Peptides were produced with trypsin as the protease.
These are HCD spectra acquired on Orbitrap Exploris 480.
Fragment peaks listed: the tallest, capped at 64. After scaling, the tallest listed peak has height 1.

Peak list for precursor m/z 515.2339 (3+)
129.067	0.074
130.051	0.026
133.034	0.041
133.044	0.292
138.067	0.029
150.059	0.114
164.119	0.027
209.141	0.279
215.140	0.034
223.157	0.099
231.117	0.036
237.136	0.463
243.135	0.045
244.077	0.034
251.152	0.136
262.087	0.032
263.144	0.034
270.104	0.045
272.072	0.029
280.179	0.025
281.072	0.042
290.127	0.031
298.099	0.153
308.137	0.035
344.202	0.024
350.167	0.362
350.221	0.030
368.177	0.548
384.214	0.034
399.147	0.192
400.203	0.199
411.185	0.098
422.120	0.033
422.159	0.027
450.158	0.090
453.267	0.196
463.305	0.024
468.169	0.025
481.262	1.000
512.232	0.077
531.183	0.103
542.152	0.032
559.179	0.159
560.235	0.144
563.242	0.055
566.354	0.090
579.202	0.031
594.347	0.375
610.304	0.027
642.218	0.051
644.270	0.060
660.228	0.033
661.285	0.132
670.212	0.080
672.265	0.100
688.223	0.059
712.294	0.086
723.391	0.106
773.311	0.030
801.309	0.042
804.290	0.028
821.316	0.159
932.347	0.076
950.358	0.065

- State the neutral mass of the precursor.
  1542.680 Da, the result of (m/z minus 1.00728) times 3.

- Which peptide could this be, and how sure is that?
  HVMILEC(cam)TC(cam)HIM
Match probability: 99%
Other possibilities: -

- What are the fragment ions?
  133.044: imm C(cam); 150.059: y1; 209.141: a2; 215.140: int. LE-CO; 223.157: int. HI-CO; 231.117: int. VM; 237.136: b2; 243.135: int. LE; 244.077: int. C(cam)T-H2O; 251.152: int. HI; 262.087: int. C(cam)T; 263.144: y2; 270.104: int. C(cam)H-CO; 298.099: int. C(cam)H; 344.202: int. VMI; 350.167: b3-H2O; 368.177: b3; 399.147: int. TC(cam)H; 400.203: y3; 411.185: int. C(cam)HI; 422.120: int. C(cam)TC(cam); 453.267: a4; 481.262: b4; 512.232: int. TC(cam)HI; 559.179: int. C(cam)TC(cam)H; 560.235: y4; 566.354: a5; 594.347: b5; 661.285: y5; 723.391: b6; 821.316: y6; 932.347: y7-H2O; 950.358: y7

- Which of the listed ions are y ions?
  y1, y2, y3, y4, y5, y6 and y7.

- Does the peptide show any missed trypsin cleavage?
  No site was missed.

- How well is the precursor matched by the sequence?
  m/z (calc) = 515.2345; error = -1.1 ppm.

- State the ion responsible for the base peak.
  m/z 481.262 represents b4, namely the first 4 residues (HVMI), charge 1+.